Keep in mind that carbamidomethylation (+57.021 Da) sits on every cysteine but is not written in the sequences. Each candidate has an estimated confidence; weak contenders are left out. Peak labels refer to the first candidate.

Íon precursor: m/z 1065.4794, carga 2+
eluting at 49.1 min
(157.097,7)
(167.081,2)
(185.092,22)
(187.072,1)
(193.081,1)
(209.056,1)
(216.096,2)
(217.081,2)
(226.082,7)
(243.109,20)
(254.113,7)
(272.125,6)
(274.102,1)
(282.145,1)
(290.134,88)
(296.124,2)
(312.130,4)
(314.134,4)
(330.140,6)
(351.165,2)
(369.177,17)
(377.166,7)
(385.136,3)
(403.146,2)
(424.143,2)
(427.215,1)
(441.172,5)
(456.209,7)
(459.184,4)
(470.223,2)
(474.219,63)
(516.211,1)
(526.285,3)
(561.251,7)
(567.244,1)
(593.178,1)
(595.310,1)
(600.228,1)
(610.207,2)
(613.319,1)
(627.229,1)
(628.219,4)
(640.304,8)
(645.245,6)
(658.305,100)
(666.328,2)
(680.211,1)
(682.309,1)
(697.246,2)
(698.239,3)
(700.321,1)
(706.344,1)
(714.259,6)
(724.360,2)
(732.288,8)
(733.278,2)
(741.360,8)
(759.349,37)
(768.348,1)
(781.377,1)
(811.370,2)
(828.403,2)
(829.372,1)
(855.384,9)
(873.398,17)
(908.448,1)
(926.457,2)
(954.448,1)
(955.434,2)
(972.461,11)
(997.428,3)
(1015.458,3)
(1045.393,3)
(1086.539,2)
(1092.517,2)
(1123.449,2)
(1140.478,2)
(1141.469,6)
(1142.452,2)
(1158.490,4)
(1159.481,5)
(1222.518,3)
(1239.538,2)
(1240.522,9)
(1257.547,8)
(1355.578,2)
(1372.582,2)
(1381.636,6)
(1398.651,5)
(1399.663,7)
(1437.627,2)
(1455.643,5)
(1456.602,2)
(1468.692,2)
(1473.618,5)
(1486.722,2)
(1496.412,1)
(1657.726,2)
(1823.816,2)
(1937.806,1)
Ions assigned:
157.097  int(SP-CO)
167.081  int(SP-H2O)
185.092  int(SP)
187.072  int(EG)
193.081  y2+
216.096  int(QS)
217.081  int(SE)
226.082  b2-NH3+
243.109  b2+
272.125  y3-H2O+
274.102  int(SEG)
282.145  int(PSP)
290.134  y3+
296.124  int(ESP-H2O)
312.130  b3-H2O+
314.134  int(ESP)
330.140  b3+
369.177  int(PSPS)
377.166  y4+
403.146  int(SEGE)
427.215  int(PDTL)
441.172  b4-H2O+
456.209  y5-H2O+
459.184  b4+
474.219  y5+
516.211  b5+
526.285  int(PDTLV)
561.251  y6+
627.229  b6-H2O+
628.219  b6-NH3+
645.245  b6+
658.305  y7+
714.259  b7-H2O+
732.288  b7+
759.349  y8+
855.384  y9-H2O+
873.398  y9+
954.448  y10-H2O+
955.434  y10-NH3+
972.461  y10+
1045.393  b10+
1140.478  b11-H2O+
1141.469  b11-NH3+
1158.490  b11+
1239.538  b12-H2O+
1240.522  b12-NH3+
1257.547  b12+
1381.636  y14-NH3+
1468.692  y15-NH3+
Rank 1: NQSEGESPDTLVNTPSPSPSS (confidence 99%)
Mods: none; Theoretical neutral mass: 2128.9397 Da; Precursor mass error: +2.2 ppm; Explained intensity: 81%; Source protein: Epoxide hydrolase N-terminal domain-containing protein (SMACR_06535, A0A8S8ZZL2); Precursor neutral mass: 2128.944 Da

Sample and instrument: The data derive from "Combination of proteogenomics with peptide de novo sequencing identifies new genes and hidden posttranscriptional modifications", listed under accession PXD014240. The sample originates from Sordaria macrospora. Conditions of this sample: strain: R19027 (wild type); genotype: wild type; genome: PRJNA391581; material: mycelium; time: 7 days; medium: BMM liquid medium; method: trypsin digestion, pH 8. Protein cleavage by trypsin.